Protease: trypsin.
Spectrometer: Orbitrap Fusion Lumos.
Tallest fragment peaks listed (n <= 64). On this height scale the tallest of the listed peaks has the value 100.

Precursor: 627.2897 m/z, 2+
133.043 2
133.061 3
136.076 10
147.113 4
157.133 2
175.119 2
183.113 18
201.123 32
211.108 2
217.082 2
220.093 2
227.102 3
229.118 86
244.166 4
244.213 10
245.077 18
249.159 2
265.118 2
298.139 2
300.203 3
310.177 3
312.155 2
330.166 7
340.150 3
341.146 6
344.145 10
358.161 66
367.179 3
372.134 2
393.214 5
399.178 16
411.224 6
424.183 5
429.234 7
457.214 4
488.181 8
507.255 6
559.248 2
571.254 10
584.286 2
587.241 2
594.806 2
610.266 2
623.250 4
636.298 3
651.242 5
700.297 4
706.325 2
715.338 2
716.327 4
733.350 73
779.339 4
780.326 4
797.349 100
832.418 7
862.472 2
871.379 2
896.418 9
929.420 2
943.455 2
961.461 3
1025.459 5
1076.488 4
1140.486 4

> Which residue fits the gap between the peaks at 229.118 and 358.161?
The gap amounts to 129.043; the matching residue is glutamate (E) at residue mass 129.043.

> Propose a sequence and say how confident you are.
- LDEVPENM[Oxidation]YK: 0.99

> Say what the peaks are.
797.349: y6
229.118: b2
733.350: y6-CH4SO
358.161: b3
201.123: a2
245.077: int DE
399.178: y6(2+)
136.076: immonium Y
571.254: y4
344.145: int DEV
896.418: y7
488.181: int PENM[Oxidation]
330.166: a3
832.418: y7-CH4SO
341.146: int PEN
507.255: y4-CH4SO
393.214: y3-CH4SO
1025.459: y8
651.242: int PENM[Oxidation]Y
700.297: y5
147.113: y1
1140.486: y9
779.339: y6-H2O
457.214: y3
1076.488: y9-CH4SO
961.461: y8-CH4SO
636.298: y5-CH4SO
227.102: int PE
340.150: b3-H2O
367.179: y6-CH4SO(2+)
310.177: y2
211.108: b2-H2O
217.082: int DE-CO

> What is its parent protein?
14-3-3 protein 1 (EHI_025360, P42648), residues 206 to 215.